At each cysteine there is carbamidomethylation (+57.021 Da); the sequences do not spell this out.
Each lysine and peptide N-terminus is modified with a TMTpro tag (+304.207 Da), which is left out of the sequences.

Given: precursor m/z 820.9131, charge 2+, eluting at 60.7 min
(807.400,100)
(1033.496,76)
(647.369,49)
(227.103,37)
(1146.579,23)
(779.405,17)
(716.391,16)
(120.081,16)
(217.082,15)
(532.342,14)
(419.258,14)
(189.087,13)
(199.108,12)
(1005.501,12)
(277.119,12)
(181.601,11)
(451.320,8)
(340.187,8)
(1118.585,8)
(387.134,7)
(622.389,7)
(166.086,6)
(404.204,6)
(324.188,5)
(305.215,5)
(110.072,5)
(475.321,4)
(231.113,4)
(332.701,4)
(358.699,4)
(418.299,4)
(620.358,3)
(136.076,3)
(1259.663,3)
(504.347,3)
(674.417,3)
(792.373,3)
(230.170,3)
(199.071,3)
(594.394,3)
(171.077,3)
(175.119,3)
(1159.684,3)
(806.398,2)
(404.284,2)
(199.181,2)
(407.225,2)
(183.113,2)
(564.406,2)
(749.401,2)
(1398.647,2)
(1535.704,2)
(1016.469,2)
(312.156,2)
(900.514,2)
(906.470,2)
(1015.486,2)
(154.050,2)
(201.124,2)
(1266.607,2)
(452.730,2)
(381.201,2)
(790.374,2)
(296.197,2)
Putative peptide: NLDCPELISEF [99%]
Calculated monoisotopic mass: 1639.8088 Da | Precursor mass error: +1.7 ppm | Matched intensity: 77% | Protein: Chromobox protein homolog 5 (Cbx5, Q61686) | Taxon: Mus musculus | Order not fixed by the main ion series: P5-E6, S9-E10
Fragment matches: imm. F = 120.08, y1 = 166.09, int IS-H2O = 183.11, int SE-CO = 189.09, int SE-H2O = 199.07, int PE-CO = 199.11, int IS = 201.12, int SE = 217.08, int PE = 227.10, y2-H2O = 277.12, intact tag = 305.22, int PEL = 340.19, int CPE = 387.13, b1 = 419.26, a2 = 504.35, b2 = 532.34, b3 = 647.37, a4 = 779.41, b4-NH3 = 790.37, b4 = 807.40, a6 = 1005.50, b6-H2O = 1015.49, b6-NH3 = 1016.47, b6 = 1033.50, a7 = 1118.59, b7 = 1146.58, b8 = 1259.66

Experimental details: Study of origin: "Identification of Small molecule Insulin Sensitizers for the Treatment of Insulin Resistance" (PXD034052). Species sampled: Mus musculus. Reduction, alkylation, SP3 cleanup, trypsin/Lys-C digestion, TMTpro-16plex labelling, pooling, basic pH reverse-phase fractionation (24 fractions, 12 analysed), stage-tip desalting, LC-MS/MS on Orbitrap Eclipse. Conditions of this sample: multiplex: pooled TMTpro-16plex channels of mixed experimental conditions. Proteins were subjected to digestion with trypsin. How were the spectra acquired? On Orbitrap Eclipse, using HCD.